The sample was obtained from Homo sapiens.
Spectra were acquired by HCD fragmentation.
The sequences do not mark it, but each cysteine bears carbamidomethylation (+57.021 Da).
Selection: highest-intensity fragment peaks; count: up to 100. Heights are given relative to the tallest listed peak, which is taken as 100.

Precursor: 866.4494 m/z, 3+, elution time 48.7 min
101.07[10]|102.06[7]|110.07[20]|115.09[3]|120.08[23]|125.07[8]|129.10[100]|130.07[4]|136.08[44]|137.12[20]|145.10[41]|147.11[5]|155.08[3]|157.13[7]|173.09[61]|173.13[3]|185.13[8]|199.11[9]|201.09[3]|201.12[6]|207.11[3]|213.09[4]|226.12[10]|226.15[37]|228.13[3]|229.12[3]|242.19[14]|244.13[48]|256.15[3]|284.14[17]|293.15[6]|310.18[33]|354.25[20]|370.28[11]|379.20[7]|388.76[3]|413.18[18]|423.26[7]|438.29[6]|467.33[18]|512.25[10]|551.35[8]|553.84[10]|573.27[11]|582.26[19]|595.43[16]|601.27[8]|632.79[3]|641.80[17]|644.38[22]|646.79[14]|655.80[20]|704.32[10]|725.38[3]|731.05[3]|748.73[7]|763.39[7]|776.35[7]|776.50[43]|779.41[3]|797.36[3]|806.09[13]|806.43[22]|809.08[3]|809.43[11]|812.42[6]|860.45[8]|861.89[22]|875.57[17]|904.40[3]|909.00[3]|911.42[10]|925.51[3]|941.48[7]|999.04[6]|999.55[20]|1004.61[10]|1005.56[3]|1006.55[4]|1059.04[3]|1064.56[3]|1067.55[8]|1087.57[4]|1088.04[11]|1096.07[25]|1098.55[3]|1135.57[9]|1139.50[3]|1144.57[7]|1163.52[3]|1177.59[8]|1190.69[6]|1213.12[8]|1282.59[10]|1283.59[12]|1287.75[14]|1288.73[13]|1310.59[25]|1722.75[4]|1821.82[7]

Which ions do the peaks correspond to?
y2 at 310.18 | y3 at 423.26 | y4 at 551.35 | y6 at 776.50 | y6++ at 388.76 | y7 at 875.57 | y7++ at 438.29 | y8 at 1004.61 | y9 at 1190.69 | y10 at 1287.75 | y10++ at 644.38 | y15++ at 925.51 | y16++ at 999.04 | y18++ at 1096.07 | y20++ at 1213.12 | y20+++ at 809.08 | b2 at 173.09 | b3 at 244.13 | b6 at 601.27 | b11 at 1163.52 | b11++ at 582.26 | b12 at 1310.59 | b12++ at 655.80 | b13++ at 704.32 | b14++ at 797.36 | b15 at 1722.75 | b15++ at 861.89 | b16 at 1821.82 | b16++ at 911.42 | b19++ at 1088.04 | b20++ at 1144.57 | y2-NH3 at 293.15 | y17-NH3++ at 1059.04 | y18-NH3++ at 1087.57 | b2-H2O at 155.08 | b3-H2O at 226.12 | b12-H2O++ at 646.79 | b20-H2O++ at 1135.57 | a2 at 145.10 | a12 at 1282.59 | p-H2O+++ at 860.45 | int. EV-CO at 201.12 | int. PK at 226.15 | int. EV at 229.12 | int. KL at 242.19 | int. PW-CO at 256.15 | int. PW at 284.14 | int. PKK at 354.25 | int. KKL at 370.28 | int. PWE at 413.18 | int. PKKL at 467.33 | int. PWEV at 512.25 | int. PKKLK at 595.43 | Imm-E at 102.06 | Imm-H at 110.07 | Imm-F at 120.08 | Imm-Y at 136.08 | a12 isotope at 1283.59

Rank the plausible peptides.
TAAYGHFGRDSFPWEVPKKLKY
ID confidence: very strong, 99%